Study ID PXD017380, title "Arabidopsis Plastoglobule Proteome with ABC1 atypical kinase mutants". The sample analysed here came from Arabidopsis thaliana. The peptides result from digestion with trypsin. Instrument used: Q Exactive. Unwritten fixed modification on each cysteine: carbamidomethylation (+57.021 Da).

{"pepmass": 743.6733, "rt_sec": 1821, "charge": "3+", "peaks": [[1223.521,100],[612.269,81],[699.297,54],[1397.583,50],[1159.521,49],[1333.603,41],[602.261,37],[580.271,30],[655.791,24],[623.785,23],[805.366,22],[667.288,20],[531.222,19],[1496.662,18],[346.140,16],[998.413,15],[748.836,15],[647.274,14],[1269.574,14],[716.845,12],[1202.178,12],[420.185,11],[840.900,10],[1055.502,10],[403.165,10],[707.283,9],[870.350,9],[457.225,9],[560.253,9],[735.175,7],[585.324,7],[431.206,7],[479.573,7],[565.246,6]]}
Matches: {"EFSGQALVSSPQQYM(ox)EM(ox)HK": "near certain"}
Elemental formula: C95H145N25O33S2
Theoretical neutral mass: 2227.9878 Da
Precursor mass error: +4.6 ppm
Bonds covered: 11 of 18
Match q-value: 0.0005
Order taken from the database: E1-Q5, P11-Q12, M17-K19
Peak annotations: 346.14 -> b3-H2O, 403.17 -> b4-H2O, 431.21 -> y3, 531.22 -> b5-H2O, 560.25 -> y4, 580.27 -> y9-CH4SO²⁺, 602.26 -> b6-H2O, 612.27 -> y9²⁺, 623.79 -> y10-CH4SO²⁺, 647.27 -> y10-NH3²⁺, 655.79 -> y10²⁺, 699.30 -> y11²⁺, 707.28 -> y5, 748.84 -> y12²⁺, 805.37 -> y13²⁺, 840.90 -> y14²⁺, 870.35 -> y6, 998.41 -> y7, 1159.52 -> y9-CH4SO, 1223.52 -> y9, 1397.58 -> y11, 1496.66 -> y12